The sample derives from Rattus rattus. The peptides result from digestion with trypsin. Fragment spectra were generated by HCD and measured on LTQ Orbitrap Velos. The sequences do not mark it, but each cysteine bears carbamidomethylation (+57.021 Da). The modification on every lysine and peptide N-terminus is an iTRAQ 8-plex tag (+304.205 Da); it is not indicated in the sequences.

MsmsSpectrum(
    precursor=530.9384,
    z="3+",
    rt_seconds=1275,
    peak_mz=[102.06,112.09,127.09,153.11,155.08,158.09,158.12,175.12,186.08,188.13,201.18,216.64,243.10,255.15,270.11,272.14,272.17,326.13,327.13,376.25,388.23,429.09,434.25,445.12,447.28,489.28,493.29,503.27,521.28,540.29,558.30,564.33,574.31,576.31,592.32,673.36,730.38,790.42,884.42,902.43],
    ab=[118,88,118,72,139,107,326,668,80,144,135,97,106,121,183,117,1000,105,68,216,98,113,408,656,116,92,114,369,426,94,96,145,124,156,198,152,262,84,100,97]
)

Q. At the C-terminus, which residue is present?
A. Arginine, R.

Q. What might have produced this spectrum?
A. ESAPGDGPSTVNR
Reliability: 99%
Close rivals: none

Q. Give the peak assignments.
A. 102.06: Imm-E, 112.09: Imm-R-NH3, 127.09: PG-CO internal, 155.08: PG internal, 158.09: y1-NH3, 175.12: y1, 270.11: PGD internal, 272.14: y2-NH3, 327.13: PGDG internal, 388.23: y3, 434.25: b1, 489.28: y4, 493.29: a2, 503.27: b2-H2O, 521.28: b2, 558.30: y5-H2O, 564.33: a3, 574.31: b3-H2O, 576.31: y5, 592.32: b3, 673.36: y6, 730.38: y7, 884.42: y9-H2O, 902.43: y9

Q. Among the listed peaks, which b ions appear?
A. b1, b2 and b3.